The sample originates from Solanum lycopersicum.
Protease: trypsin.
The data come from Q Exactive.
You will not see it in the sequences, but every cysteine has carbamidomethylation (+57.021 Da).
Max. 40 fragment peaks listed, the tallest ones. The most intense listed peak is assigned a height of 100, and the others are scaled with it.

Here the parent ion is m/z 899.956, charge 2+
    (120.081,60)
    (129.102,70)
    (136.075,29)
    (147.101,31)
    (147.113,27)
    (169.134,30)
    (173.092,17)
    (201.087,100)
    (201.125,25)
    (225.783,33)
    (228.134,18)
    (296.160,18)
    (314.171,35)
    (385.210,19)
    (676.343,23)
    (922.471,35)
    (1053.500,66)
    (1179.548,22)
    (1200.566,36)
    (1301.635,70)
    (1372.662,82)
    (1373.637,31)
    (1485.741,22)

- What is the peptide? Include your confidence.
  {"EALLATFMVEQQGSFK": "99%"}

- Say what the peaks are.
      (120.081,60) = immonium F
    (129.102,70) = y_1-H2O
    (136.075,29) = unknown
    (147.101,31) = unknown
    (147.113,27) = y_1
    (169.134,30) = unknown
    (173.092,17) = a_2
    (201.087,100) = b_2
    (201.125,25) = unknown
    (225.783,33) = unknown
    (228.134,18) = unknown
    (296.160,18) = b_3-H2O
    (314.171,35) = b_3
    (385.210,19) = unknown
    (676.343,23) = y_6-H2O
    (922.471,35) = y_8
    (1053.500,66) = y_9
    (1179.548,22) = unknown
    (1200.566,36) = y_10
    (1301.635,70) = y_11
    (1372.662,82) = y_12
    (1373.637,31) = unknown
    (1485.741,22) = y_13

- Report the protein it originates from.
  Threonine dehydratase 2 biosynthetic, chloroplastic (TD2, P25306), residues 419 to 434.

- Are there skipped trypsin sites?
  There are none.